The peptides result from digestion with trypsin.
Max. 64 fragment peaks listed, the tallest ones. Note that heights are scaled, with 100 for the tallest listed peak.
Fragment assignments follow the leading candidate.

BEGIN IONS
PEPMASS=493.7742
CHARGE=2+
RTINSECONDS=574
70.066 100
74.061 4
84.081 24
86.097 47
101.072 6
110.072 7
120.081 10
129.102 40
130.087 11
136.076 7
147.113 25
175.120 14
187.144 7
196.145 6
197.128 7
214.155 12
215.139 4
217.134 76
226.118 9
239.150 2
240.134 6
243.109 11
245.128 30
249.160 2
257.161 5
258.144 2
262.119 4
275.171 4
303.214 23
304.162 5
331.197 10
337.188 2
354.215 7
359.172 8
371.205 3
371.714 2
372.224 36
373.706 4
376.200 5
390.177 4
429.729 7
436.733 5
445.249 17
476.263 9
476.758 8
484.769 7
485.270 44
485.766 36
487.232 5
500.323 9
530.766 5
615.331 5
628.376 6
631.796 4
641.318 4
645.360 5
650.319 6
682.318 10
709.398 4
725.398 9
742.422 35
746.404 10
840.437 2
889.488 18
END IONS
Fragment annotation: 147.113 -> y1+, 275.171 -> y2+, 372.224 -> y3+, 500.323 -> y4+, 628.376 -> y5+, 742.422 -> y6+, 371.714 -> y6++, 889.488 -> y7+, 445.249 -> y7++, 245.128 -> b2+, 359.172 -> b3+, 487.232 -> b4+, 615.331 -> b5+, 840.437 -> b7+, 129.102 -> y1-H2O+, 130.087 -> y1-NH3+, 257.161 -> y2-H2O+, 258.144 -> y2-NH3+, 354.215 -> y3-H2O+, 725.398 -> y6-NH3+, 436.733 -> y7-NH3++, 217.134 -> a2+, 484.769 -> prec-H2O++, 226.118 -> internal PQ, 243.109 -> internal NQ, 262.119 -> internal FN, 371.205 -> internal NQK, 390.177 -> internal FNQ, 70.066 -> imm P, 84.081 -> imm K-NH3, 101.072 -> imm Q, 120.081 -> imm F
Ranking: {"PFNQKPQK": 0.99}
Formula: C45H71N13O12; Residues whose order the peaks leave open: none